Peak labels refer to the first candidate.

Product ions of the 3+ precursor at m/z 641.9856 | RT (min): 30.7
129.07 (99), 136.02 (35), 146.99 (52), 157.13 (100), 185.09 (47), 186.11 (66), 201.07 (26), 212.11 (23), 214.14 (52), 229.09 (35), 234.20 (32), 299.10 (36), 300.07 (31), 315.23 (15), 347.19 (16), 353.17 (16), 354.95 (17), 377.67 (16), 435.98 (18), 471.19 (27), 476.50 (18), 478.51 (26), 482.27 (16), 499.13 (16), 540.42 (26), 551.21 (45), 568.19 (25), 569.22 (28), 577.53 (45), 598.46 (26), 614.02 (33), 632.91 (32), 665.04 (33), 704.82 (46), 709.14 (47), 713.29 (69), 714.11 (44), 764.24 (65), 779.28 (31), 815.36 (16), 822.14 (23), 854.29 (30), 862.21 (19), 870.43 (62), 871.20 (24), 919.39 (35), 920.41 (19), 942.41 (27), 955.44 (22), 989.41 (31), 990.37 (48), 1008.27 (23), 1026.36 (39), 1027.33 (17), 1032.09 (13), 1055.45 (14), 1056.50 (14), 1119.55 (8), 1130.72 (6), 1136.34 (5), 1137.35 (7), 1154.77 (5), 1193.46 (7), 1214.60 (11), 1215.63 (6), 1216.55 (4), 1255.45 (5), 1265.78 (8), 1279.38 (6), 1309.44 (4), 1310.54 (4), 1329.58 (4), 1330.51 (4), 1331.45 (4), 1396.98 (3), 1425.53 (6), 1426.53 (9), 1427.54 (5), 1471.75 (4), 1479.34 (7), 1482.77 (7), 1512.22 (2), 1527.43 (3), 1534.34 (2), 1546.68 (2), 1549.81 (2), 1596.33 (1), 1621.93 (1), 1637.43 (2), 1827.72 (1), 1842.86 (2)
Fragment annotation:
146.99: y1 +K
234.20: y2 +S
347.19: y3 +L
862.21: y8
990.37: y9 +Q
1214.60: y11 +HS
665.04: y12^2 +N
1425.53: y13 +P
713.29: y13^2
764.24: y14^2 +T
870.43: y16^2 +NV
185.09: b2 +AL
299.10: b3 +N
499.13: b5 +VT
129.07: y1-H2O
1310.54: y12-H2O
482.27: b5-NH3
157.13: a2
471.19: a5
568.19: a6
1215.63: y11 13C
Interpretation: ALNVTPNHSQEAEDALSK (confidence 99%)
PTMs: none | Theoretical neutral mass: 1922.9334 Da

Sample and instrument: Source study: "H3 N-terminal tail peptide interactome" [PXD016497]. The analysed material came from Xenopus laevis. Sample conditions: material: egg extract; extract: biotinylated H3.3 N-terminal tail peptide pull-down, streptavidin beads. Digest: trypsin. Acquisition details: instrument Orbitrap Fusion, fragmentation HCD. Fragments were measured at unit resolution, so match them within 0.5 m/z.